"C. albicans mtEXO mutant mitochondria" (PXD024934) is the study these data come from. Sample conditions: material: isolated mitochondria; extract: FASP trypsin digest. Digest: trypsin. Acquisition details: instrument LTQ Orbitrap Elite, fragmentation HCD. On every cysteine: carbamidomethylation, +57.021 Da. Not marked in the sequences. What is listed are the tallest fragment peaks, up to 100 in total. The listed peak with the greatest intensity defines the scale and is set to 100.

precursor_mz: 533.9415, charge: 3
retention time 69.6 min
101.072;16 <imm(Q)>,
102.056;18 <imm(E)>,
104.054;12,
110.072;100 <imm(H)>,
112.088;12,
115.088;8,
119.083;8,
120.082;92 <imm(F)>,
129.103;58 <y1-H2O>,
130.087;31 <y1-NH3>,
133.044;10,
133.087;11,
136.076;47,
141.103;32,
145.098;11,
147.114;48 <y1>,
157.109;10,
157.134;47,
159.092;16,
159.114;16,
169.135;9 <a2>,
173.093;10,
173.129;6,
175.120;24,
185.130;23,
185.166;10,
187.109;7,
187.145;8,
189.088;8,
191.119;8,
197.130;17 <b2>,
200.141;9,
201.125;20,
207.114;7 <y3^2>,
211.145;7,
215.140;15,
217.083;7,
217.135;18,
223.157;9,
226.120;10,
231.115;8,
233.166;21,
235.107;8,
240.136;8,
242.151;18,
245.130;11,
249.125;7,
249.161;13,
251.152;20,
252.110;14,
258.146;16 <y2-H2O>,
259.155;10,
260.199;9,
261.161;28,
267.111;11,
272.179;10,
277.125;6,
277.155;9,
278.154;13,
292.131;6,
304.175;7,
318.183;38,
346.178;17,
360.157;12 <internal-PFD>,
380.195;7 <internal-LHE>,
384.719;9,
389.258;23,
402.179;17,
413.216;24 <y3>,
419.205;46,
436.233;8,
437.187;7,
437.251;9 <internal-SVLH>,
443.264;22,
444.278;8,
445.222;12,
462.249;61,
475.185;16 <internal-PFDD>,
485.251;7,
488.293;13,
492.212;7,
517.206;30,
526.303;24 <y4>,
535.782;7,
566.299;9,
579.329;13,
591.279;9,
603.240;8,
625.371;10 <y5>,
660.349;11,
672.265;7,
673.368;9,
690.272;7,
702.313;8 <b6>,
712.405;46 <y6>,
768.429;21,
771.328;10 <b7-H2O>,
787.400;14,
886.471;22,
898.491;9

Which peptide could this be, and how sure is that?
* VPFDDQSVSVLHEK - almost certain, 99%

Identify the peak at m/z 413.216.
The peak at m/z 413.216 is assigned to y3, which represents the last 3 residues (HEK), charge 1+.